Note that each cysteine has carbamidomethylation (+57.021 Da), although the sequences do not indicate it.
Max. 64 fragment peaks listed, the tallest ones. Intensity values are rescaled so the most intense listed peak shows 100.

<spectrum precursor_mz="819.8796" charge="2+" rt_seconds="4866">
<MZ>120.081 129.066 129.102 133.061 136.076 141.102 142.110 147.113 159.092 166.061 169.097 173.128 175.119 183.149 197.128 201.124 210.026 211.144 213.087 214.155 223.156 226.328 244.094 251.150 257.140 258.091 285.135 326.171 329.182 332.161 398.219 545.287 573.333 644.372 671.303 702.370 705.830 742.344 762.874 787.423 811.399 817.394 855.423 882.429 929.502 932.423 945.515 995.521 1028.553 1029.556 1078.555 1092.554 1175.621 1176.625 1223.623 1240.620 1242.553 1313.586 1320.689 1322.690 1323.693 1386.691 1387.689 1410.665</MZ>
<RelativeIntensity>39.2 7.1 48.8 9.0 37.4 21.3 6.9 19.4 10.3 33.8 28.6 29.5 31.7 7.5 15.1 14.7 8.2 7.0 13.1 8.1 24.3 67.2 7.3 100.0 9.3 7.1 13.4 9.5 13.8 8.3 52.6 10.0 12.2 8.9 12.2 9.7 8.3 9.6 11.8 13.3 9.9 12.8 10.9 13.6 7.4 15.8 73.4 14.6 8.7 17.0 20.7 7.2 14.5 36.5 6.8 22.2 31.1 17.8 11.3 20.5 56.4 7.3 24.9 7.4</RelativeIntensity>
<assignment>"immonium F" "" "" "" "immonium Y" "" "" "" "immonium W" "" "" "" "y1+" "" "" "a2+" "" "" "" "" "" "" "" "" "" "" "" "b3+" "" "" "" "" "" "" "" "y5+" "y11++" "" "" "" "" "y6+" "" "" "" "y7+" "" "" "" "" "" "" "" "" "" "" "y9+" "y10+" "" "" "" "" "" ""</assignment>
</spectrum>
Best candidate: IDPAYFDDNWLNR (0.99)
Elemental formula: C75H103N19O23
Precursor mass error: -1.7 ppm
Intensity explained: 19%
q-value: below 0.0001
From protein: Protein Hook homolog 3 (Hook3, A0A8I5ZWS4)
Location: 48-60
Organism: Rattus norvegicus
Measured neutral mass: 1637.745 Da

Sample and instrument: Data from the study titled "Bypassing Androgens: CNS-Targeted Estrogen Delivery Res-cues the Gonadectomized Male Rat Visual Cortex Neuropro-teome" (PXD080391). This one is from Rattus norvegicus. Visual cortex homogenized in 8 M urea, reduced, alkylated, trypsin digested, C18 cleanup; nanoLC on PepMap Neo C18 with Orbitrap Exploris 480, positive mode, DDA (90 min gradient) and DIA (60 min, variable 8 m/z windows). Experimental condition: strain: Brown Norway; material: visual cortex. Proteolytic enzyme: trypsin. Acquisition was done on Orbitrap Exploris 480.